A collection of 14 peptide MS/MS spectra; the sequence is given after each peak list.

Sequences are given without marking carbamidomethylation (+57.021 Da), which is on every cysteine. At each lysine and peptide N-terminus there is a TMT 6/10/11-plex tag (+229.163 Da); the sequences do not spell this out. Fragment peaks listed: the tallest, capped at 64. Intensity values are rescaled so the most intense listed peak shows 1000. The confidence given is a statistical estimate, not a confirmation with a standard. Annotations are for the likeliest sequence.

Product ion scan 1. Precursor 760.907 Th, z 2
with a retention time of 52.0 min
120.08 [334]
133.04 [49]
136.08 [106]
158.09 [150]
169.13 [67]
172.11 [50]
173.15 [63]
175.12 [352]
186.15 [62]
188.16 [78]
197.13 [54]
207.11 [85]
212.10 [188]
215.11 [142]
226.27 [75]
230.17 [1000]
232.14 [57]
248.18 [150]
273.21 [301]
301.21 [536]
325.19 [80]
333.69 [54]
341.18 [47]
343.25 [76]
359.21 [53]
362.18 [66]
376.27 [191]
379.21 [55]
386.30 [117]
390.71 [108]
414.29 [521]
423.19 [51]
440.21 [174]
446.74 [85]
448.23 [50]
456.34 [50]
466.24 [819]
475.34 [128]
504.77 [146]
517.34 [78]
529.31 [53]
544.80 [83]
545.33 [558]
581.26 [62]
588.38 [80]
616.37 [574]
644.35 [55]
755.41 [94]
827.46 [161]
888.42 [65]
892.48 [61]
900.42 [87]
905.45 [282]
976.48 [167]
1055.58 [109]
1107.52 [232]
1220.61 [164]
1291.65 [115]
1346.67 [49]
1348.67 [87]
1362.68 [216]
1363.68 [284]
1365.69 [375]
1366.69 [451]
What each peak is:
y1 175.12
y2 232.14
y3 379.21
y4 466.24
y5 581.26
y8 905.45
y9 976.48
y10 1107.52
y11 1220.61
b1 301.21
b2 414.29
b3 545.33
b4 616.37
b6 827.46
b8 1055.58
y1-NH3 158.09
y2-NH3 215.11
y3-NH3 362.18
y4-H2O 448.23
y8-NH3 888.42
a1 273.21
a3 517.34
internal PN 212.10
internal PNL 325.19
internal PNLD 440.21
immonium F 120.08
intact tag 230.17
Peptide: ALMAPNLDSFGR (confidence 0.99)
Modifications: only the fixed ones; Molecular formula: C64[13C]4H110N17[15N]O19S; Theoretical neutral mass: 1519.8020 Da; Intensity explained: 64%; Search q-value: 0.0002; Organism: Homo sapiens

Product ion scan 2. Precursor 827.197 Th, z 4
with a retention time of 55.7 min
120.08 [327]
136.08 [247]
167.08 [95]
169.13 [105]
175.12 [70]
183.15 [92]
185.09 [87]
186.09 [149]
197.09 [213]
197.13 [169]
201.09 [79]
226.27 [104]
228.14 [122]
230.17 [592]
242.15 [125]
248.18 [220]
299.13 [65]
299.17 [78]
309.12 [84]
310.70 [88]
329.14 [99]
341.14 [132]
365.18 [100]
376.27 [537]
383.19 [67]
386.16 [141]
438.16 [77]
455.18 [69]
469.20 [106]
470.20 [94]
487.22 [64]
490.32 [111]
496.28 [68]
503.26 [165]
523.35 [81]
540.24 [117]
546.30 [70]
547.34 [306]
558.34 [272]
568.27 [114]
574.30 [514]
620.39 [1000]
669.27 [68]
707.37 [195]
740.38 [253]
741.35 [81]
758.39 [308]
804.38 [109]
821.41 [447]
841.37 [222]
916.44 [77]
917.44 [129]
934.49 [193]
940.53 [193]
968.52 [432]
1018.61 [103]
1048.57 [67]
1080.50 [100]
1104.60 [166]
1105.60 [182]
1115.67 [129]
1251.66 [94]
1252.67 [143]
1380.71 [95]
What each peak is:
y1 376.27
y2 523.35
y3 620.39
y3++ 310.70
y7 1018.61
y8 1115.67
y8++ 558.34
b3 503.26
b4 574.30
b6 758.39
b8 968.52
b6-H2O 740.38
a4 546.30
a8 940.53
internal PGAD 341.14
internal PGADN 455.18
internal PPTSI 496.28
internal PGADNL 568.27
immonium F 120.08
intact tag 230.17
Peptide: DSAAPSPIPGADNLSADPVVSPPTSIPFK (confidence 0.90)
Modifications: only the fixed ones; Molecular formula: C143[13C]8H239N33[15N]2O47; Theoretical neutral mass: 3304.7597 Da; Intensity explained: 49%; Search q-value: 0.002; Organism: Homo sapiens

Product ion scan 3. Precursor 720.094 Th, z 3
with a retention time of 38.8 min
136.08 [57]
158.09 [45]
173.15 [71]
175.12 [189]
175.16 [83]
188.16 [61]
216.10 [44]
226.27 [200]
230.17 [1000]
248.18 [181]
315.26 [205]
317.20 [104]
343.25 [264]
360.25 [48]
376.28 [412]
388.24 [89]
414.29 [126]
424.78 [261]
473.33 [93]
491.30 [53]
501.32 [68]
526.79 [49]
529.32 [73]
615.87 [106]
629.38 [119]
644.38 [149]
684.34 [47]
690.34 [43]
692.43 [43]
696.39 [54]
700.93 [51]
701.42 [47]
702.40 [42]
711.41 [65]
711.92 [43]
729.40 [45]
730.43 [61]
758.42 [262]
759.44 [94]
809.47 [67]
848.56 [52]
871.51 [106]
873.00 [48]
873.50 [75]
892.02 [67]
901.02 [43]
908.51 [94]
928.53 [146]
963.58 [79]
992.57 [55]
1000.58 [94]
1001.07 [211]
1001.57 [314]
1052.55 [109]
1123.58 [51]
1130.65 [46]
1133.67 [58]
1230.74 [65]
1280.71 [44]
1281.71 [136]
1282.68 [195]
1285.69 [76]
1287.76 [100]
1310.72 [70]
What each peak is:
y1 376.28
y2 491.30
y3 848.56
y3++ 424.78
y4 963.58
y7 1230.74
y7++ 615.87
y8 1287.76
y8++ 644.38
y9++ 700.93
y12++ 873.00
y13++ 908.51
b1 343.25
b2 414.29
b3 501.32
b4 629.38
b5 758.42
b6 871.51
b7 928.53
b11 1310.72
a1 315.26
a3 473.33
a5 730.43
internal SQ 216.10
intact tag 230.17
y12++ 13C 873.50
Peptide: IASQELGPAVDKDK (confidence 0.99)
Modifications: only the fixed ones; Molecular formula: C87[13C]12H167N20[15N]3O29; Theoretical neutral mass: 2157.2614 Da; Intensity explained: 55%; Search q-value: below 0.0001; Organism: Homo sapiens

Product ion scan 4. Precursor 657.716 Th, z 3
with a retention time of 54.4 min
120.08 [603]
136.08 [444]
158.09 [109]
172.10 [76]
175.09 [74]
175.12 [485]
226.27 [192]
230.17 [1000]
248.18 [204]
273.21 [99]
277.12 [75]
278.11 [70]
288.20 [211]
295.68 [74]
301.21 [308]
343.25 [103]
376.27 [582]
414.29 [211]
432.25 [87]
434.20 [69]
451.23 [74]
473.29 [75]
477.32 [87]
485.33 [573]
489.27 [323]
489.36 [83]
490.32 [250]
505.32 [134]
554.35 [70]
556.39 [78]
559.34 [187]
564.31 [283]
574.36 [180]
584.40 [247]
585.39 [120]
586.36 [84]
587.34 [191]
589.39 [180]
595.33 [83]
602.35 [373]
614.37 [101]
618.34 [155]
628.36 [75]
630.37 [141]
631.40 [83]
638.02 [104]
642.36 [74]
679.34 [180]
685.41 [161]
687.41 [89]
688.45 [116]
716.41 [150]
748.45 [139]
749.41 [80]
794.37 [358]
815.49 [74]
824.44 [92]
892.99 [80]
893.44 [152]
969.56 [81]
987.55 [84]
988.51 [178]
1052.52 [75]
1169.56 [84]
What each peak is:
y1 376.27
y2 505.32
y10++ 628.36
b1 343.25
b5 815.49
b7-H2O 969.56
intact tag 230.17
Peptide: LLEMVATHVGSVEK (confidence 0.90)
Modifications: only the fixed ones; Molecular formula: C82[13C]8H153N19[15N]2O25S; Theoretical neutral mass: 1970.1276 Da; Intensity explained: 18%; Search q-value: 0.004; Organism: Homo sapiens

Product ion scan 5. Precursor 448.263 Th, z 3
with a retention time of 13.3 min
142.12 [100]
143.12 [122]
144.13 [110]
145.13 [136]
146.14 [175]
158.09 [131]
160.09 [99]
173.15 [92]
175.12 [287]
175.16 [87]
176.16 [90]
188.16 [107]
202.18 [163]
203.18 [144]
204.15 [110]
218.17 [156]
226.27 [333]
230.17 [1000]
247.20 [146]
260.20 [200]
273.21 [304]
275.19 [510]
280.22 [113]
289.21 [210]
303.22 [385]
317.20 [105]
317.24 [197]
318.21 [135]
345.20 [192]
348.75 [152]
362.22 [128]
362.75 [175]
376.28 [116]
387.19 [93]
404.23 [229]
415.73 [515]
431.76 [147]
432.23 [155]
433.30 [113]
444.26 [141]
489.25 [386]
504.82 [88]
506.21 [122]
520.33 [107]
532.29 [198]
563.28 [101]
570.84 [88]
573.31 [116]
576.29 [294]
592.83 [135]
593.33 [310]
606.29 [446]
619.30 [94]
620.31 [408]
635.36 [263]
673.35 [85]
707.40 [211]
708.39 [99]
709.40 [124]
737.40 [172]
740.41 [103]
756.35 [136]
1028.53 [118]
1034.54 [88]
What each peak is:
y1 175.12
y4 506.21
y5 619.30
y6 756.35
b2++ 362.75
b5++ 504.82
y1-NH3 158.09
intact tag 230.17
Peptide: KHIGNCR (confidence 0.90)
Modifications: only the fixed ones; Molecular formula: C51[13C]8H101N17[15N]2O14S; Theoretical neutral mass: 1341.7705 Da; Intensity explained: 17%; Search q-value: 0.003; Organism: Homo sapiens

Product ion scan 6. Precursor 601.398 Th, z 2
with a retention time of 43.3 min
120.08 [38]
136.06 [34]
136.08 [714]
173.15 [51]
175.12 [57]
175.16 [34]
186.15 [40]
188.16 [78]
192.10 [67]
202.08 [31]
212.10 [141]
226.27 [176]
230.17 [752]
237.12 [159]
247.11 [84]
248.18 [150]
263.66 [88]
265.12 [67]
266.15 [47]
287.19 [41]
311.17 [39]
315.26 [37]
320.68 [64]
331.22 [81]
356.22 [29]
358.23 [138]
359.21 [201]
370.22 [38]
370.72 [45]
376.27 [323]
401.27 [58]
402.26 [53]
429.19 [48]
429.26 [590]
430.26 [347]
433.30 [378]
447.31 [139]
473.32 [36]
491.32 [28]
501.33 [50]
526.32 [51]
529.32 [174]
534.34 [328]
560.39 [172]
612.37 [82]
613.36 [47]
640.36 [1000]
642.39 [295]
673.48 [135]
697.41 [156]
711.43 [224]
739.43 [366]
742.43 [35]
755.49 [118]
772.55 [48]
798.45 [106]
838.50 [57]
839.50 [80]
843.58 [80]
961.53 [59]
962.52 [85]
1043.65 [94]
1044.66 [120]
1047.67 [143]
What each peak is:
y1 376.27
y2 447.31
y3 560.39
y4 673.48
y5 772.55
y6 843.58
b1 359.21
b2 430.26
b3 529.32
b5 755.49
a1 331.22
a2 402.26
a3 501.33
intact tag 230.17
Peptide: EAVLLAK (confidence 0.99)
Modifications: only the fixed ones; Molecular formula: C50[13C]8H102N10[15N]2O14; Theoretical neutral mass: 1200.7848 Da; Intensity explained: 28%; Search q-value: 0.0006; Organism: Homo sapiens

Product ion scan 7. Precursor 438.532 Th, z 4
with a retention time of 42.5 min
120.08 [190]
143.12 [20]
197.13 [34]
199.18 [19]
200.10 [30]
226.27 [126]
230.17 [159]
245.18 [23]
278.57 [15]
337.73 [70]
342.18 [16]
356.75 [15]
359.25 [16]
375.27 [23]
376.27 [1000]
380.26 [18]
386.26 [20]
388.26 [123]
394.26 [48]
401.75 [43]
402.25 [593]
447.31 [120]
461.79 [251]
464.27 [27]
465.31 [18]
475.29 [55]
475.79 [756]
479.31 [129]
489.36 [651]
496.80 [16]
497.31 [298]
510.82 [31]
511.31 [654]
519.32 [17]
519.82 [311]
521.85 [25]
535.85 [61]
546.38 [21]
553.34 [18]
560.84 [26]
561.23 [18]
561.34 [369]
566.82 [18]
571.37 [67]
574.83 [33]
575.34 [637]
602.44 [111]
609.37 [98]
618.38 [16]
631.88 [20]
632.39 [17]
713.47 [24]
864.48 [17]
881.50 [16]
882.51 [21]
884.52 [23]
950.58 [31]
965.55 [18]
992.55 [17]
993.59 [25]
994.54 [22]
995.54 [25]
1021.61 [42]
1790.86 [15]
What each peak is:
y1 376.27
y2 489.36
y2++ 245.18
y3 602.44
b2++ 337.73
b3++ 402.25
b4 950.58
b4++ 475.79
b5 1021.61
b5++ 511.31
b6++ 575.34
b7++ 631.88
y1-NH3 359.25
y4-NH3 713.47
b6-NH3++ 566.82
internal AQ 200.10
immonium F 120.08
intact tag 230.17
Peptide: SKEFAQIIK (confidence 0.99)
Modifications: only the fixed ones; Molecular formula: C73[13C]12H142N15[15N]3O20; Theoretical neutral mass: 1750.0961 Da; Intensity explained: 65%; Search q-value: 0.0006; Organism: Homo sapiens

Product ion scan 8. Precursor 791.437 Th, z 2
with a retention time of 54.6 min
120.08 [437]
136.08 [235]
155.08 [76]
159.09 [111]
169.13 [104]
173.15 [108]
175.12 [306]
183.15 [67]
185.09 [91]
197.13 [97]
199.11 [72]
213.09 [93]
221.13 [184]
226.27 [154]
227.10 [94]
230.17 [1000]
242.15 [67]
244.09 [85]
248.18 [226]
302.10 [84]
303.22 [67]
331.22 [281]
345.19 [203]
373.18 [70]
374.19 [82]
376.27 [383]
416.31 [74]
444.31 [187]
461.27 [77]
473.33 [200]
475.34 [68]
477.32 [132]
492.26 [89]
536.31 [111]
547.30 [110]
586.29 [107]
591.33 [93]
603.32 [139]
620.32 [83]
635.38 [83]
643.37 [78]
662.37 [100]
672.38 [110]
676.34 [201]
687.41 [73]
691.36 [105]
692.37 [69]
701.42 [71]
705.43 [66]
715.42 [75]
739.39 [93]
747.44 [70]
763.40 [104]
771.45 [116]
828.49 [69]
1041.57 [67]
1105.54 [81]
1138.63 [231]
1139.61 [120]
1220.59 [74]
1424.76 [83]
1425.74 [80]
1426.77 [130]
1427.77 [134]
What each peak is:
y1 376.27
y2 477.32
y4 705.43
b1 345.19
b2 492.26
b3 620.32
b4 691.36
b7 1105.54
immonium F 120.08
immonium W 159.09
intact tag 230.17
Peptide: DFQAWLDTK (confidence 0.99)
Modifications: only the fixed ones; Molecular formula: C68[13C]8H114N14[15N]2O20; Theoretical neutral mass: 1580.8604 Da; Intensity explained: 31%; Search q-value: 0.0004; Organism: Homo sapiens

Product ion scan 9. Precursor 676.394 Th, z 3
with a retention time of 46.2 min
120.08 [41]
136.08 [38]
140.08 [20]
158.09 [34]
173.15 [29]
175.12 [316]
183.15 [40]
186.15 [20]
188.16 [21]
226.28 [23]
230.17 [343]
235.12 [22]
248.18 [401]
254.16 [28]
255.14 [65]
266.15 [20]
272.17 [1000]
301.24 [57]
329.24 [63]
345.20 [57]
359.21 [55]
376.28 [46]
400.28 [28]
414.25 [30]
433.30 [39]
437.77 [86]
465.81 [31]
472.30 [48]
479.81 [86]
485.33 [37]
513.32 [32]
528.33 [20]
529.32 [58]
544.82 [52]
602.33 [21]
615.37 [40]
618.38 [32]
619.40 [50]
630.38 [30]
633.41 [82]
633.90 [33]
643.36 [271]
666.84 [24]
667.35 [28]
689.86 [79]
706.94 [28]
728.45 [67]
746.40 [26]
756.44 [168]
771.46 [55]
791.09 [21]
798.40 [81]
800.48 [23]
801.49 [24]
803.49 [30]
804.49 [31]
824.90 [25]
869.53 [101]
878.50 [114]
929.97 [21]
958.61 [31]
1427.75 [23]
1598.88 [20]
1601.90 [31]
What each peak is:
y1 175.12
y2 272.17
b1 329.24
b2 400.28
b6 958.61
b6++ 479.81
b7++ 528.33
b11++ 771.46
b13++ 878.50
y1-NH3 158.09
y2-H2O 254.16
y2-NH3 255.14
a1 301.24
immonium F 120.08
intact tag 230.17
Peptide: VAGSGKPPIFEVDPR (confidence 0.99)
Modifications: only the fixed ones; Molecular formula: C87[13C]8H153N21[15N]2O25; Theoretical neutral mass: 2026.1617 Da; Intensity explained: 47%; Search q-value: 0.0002; Organism: Homo sapiens

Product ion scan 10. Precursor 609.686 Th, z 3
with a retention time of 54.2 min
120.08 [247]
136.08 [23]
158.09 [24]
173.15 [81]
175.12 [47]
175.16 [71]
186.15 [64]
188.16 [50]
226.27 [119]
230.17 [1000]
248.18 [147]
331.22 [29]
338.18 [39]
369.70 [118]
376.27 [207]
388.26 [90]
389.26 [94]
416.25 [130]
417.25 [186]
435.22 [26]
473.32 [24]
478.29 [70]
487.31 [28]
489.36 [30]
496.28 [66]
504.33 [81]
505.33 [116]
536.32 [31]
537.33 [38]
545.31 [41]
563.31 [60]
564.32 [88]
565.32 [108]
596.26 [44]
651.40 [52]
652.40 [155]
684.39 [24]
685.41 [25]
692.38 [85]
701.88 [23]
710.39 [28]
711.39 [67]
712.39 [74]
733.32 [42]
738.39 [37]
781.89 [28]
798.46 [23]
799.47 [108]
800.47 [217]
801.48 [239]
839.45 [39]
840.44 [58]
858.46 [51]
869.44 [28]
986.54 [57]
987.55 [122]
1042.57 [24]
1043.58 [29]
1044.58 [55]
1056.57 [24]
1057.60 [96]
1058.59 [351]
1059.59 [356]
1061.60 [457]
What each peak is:
y1 376.27
y2 489.36
b2 496.28
b4 738.39
b4++ 369.70
b5 869.44
b5++ 435.22
y7-H2O++ 536.32
a1 331.22
intact tag 230.17
Peptide: EHLEMLIDQLK (confidence 0.90)
Modifications: only the fixed ones; Molecular formula: C76[13C]8H141N17[15N]2O23S; Theoretical neutral mass: 1826.0378 Da; Intensity explained: 24%; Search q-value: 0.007; Organism: Homo sapiens

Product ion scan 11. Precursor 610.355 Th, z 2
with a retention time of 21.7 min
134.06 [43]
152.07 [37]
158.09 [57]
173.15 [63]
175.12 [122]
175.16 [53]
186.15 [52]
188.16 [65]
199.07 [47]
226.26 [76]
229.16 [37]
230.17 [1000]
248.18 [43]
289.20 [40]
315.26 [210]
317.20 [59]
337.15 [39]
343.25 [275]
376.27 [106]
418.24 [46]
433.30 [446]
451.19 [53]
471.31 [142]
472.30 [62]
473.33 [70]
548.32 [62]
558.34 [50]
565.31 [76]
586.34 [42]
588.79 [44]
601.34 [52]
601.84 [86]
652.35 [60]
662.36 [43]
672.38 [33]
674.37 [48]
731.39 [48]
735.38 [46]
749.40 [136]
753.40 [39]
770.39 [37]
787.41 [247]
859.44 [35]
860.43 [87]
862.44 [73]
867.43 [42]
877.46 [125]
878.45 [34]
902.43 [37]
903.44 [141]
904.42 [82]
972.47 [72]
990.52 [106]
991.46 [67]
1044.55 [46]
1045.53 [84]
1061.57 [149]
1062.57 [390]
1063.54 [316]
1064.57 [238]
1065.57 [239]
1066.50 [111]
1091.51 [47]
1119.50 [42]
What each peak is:
y1 376.27
y2 433.30
y3 548.32
y4 662.36
y5 749.40
y6 877.46
b1 343.25
b2 471.31
b3 558.34
b4 672.38
b5 787.41
y5-H2O 731.39
y6-H2O 859.44
y6-NH3 860.43
b5-NH3 770.39
a1 315.26
parent-H2O++ 601.34
parent-NH3++ 601.84
intact tag 230.17
Peptide: IQSNDGK (confidence 0.99)
Modifications: only the fixed ones; Molecular formula: C46[13C]8H92N12[15N]2O17; Theoretical neutral mass: 1218.6974 Da; Intensity explained: 46%; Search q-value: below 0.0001; Organism: Homo sapiens

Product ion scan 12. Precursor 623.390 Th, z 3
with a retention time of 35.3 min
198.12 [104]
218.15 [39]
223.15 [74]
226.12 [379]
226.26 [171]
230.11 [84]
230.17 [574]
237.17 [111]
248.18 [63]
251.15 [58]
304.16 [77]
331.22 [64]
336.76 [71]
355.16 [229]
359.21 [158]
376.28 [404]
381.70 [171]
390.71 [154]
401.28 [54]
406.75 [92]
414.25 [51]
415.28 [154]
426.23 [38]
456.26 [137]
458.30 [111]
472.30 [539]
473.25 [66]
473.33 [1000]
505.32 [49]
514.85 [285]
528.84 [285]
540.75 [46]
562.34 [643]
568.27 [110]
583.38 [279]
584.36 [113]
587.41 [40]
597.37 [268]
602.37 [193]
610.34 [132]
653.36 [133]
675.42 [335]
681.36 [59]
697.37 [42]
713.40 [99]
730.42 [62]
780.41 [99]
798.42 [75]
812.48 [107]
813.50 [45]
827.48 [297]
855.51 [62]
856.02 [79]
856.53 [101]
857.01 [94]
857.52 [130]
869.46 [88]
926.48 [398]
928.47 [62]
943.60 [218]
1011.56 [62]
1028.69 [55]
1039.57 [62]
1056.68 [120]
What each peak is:
y1 376.28
y2 505.32
y3 562.34
y4 675.42
y5 812.48
y5++ 406.75
b3++ 415.28
b4 943.60
b4++ 472.30
b5 1056.68
b5++ 528.84
b6++ 597.37
a5 1028.69
intact tag 230.17
Peptide: KIENIHIGEK (confidence 0.99)
Modifications: only the fixed ones; Molecular formula: C76[13C]12H149N18[15N]3O22; Theoretical neutral mass: 1867.1500 Da; Intensity explained: 36%; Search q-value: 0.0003; Organism: Homo sapiens

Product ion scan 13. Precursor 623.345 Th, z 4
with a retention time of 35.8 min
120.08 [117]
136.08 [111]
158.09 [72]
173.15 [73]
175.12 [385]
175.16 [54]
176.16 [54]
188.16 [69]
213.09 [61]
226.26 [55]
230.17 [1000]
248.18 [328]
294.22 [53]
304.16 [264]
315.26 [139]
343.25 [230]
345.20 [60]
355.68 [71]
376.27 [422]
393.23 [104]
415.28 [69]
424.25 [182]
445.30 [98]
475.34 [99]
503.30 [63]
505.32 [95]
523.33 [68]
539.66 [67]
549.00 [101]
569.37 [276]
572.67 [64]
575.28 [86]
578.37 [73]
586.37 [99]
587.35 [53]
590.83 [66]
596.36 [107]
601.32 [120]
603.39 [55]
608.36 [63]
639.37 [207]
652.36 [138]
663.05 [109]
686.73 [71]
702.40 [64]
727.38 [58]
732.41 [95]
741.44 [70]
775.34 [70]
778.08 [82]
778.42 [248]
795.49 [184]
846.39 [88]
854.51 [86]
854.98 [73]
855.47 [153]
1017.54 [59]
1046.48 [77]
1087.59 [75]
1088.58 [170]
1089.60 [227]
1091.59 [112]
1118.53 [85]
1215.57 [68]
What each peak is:
y1 175.12
y2 304.16
y5 575.28
y7 775.34
y8 846.39
y10 1046.48
b1++ 294.22
b3++ 415.28
b8+++ 549.00
b9+++ 572.67
b10+++ 596.36
b11+++ 639.37
b12+++ 663.05
b13+++ 686.73
y1-NH3 158.09
intact tag 230.17
Peptide: KLEEEKAEAAEAAEER (confidence 0.99)
Modifications: only the fixed ones; Molecular formula: C98[13C]12H183N24[15N]3O37; Theoretical neutral mass: 2489.3582 Da; Intensity explained: 34%; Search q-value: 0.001; Organism: Homo sapiens

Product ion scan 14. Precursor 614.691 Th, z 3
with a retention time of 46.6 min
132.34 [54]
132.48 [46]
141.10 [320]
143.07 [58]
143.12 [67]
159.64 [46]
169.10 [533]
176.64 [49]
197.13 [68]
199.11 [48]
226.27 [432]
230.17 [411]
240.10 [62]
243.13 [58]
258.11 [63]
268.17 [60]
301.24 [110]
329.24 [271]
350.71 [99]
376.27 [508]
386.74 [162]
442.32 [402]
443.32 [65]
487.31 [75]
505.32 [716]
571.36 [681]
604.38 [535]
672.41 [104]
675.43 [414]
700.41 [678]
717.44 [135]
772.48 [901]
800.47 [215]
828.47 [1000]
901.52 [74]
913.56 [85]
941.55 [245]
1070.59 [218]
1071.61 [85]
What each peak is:
y1 376.27
y2 505.32
y3 604.38
y4 675.43
y5 772.48
y5++ 386.74
y6 901.52
b1 329.24
b2 442.32
b3 571.36
b4 700.41
b5 828.47
b6 941.55
b7 1070.59
y2-H2O 487.31
a1 301.24
a4 672.41
a5 800.47
a6 913.56
internal PA-CO 141.10
internal PA 169.10
internal EQ-H2O 240.10
internal IE 243.13
internal EQ 258.11
internal PAV 268.17
intact tag 230.17
Peptide: VIEEQLEPAVEK (confidence 0.99)
Modifications: only the fixed ones; Molecular formula: C77[13C]8H142N16[15N]2O26; Theoretical neutral mass: 1841.0552 Da; Intensity explained: 88%; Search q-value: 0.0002; Organism: Homo sapiens

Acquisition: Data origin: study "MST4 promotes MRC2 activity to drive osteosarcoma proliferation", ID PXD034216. Origin (species): Homo sapiens. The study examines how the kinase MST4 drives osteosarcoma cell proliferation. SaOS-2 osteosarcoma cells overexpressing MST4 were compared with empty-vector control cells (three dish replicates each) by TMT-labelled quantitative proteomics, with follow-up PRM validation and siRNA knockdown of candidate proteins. The sample: strain: SaOS-2; material: osteosarcoma cells; tmt mix: MST4 overexpression and empty vector control, three replicates each. For digestion, trypsin was used. The fragmentation method was HCD, and the measurements were made on Orbitrap Fusion.